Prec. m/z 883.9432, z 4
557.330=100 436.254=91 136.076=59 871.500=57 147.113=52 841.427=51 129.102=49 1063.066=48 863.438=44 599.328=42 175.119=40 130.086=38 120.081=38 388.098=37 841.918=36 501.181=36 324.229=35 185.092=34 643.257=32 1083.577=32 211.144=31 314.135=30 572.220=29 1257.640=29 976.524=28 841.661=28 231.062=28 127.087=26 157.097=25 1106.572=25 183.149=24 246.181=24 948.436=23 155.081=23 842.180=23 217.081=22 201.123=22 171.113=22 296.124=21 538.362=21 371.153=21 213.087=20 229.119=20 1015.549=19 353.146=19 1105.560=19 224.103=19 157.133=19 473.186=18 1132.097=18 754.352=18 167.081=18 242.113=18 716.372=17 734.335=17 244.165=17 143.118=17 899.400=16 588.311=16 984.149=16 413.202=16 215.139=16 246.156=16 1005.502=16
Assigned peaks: {"y1 +K": 147.113, "y2 +V": 246.181, "y8": 871.500, "y8^2": 436.254, "y10 +PD": 1083.577, "y12 +SS": 1257.640, "y21^2": 1063.066, "y24^3 +MEH": 841.427, "y28^3": 984.149, "b2 +IG": 171.113, "y1-H2O": 129.102, "y1-NH3": 130.086, "a2": 143.118, "internal GPS-H2O": 224.103, "internal GPS": 242.113, "internal PSE-H2O": 296.124, "internal PSE": 314.135, "internal PSEV": 413.202, "internal EVEN(+0.98)": 473.186}
Likeliest peptide: IGPSEVEN(+0.98)ALMEHPAVSETAVISSPDPSRGEVVK, probability 70%; else IGPSEVENALMEHPAVSETAVISSPDPSRGEVVK picked at isotope +1, probability 5%

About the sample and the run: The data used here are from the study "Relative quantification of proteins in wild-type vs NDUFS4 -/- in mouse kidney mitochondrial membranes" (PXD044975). The sample was obtained from Mus musculus. Recorded for this sample: material: kidney mitochondrial membranes; genotype: wild type; health: healthy; time: age 4-5 weeks. The protease here was trypsin. Tandem mass spectra were obtained on Q Exactive HF by means of HCD fragmentation.